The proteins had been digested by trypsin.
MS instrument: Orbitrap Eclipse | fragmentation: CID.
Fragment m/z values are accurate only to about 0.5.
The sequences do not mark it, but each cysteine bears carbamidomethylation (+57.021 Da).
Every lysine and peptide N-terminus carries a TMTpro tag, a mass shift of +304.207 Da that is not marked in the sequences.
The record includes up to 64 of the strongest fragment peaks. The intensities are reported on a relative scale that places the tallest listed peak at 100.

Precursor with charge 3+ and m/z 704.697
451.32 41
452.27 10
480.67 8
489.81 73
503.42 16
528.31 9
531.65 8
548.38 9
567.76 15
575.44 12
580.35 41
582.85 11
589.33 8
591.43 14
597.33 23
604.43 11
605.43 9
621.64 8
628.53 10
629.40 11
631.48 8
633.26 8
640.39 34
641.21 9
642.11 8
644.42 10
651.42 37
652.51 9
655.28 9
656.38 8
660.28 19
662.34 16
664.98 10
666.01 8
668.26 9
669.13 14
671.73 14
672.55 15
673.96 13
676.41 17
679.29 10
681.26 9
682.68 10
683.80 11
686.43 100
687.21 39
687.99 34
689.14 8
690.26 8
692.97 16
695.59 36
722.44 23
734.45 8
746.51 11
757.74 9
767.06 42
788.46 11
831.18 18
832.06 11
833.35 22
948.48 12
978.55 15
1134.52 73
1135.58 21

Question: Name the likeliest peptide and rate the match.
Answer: QDWVDGEPTEAEK [0.99]

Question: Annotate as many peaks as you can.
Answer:
451.32,y1 +K
580.35,y2 +E
651.42,y3 +A
978.55,y6 +PTE
489.81,y6^2+
582.85,y8^2+ +GE
640.39,y9^2+ +D
548.38,b2 +QD
734.45,b3 +W
833.35,b4 +V
948.48,b5 +D
503.42,b6^2+ +G
1134.52,b7 +E
567.76,b7^2+
767.06,b11^2+
633.26,y3-18
631.48,y9-18^2+
722.44,b10-18^2+
452.27,y1 M+1
652.51,y3 M+1
1135.58,b7 M+1